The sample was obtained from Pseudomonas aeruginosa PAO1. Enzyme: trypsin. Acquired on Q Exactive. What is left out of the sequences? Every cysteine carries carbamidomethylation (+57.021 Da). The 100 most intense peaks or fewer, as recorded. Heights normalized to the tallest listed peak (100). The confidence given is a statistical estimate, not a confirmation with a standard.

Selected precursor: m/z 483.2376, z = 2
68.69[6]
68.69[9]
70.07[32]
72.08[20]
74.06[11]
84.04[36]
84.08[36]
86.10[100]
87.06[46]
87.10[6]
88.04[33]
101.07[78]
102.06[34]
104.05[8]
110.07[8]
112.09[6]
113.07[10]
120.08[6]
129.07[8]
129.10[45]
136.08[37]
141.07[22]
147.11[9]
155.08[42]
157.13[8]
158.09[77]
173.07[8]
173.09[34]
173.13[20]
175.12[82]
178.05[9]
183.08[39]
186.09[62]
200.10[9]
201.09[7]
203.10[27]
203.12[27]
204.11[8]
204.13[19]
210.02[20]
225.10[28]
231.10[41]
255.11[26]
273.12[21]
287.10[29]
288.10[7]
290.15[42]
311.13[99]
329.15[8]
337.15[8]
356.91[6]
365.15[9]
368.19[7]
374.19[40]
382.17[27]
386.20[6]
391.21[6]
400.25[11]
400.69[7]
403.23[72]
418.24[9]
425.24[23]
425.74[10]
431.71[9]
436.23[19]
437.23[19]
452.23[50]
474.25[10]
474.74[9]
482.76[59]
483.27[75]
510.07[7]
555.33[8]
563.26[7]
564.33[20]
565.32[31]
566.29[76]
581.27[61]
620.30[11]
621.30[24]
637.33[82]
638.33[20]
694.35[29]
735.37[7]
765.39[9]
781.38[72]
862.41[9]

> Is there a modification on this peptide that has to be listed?
No, nothing to report.

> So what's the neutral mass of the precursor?
The value is 964.461 Da, the product of (m/z − 1.00728) and 2.

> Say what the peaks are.
y1 +R 175.12
y2 +D 290.15
y3 +I 403.23
y4 +Y 566.29
y5 +A 637.33
y6 +Q 765.39
b2 +EA 201.09
b3 +Q 329.15
y1-NH3 158.09
y2-NH3 273.12
y3-NH3 386.20
y5-NH3 620.30
y6-H2O++ 374.19
b2-H2O 183.08
b3-H2O 311.13
b4-H2O 382.17
a1 102.06
a2 173.09
int(AQ) 200.10
imm(E-H2O) 84.04
imm(L/I) 86.10
imm(D) 88.04
imm(Q) 101.07
imm(R-NH3) 112.09
imm(Y) 136.08
imm(L/I) isotope 87.10
y5 isotope 638.33

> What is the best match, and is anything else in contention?
- EAQAYIDR (prob. 0.99)
Likely interfering peptide: NASIEGGYR (2+), giving b2 186.09, y4 452.23, y5 581.27, y6 694.35, y7 781.38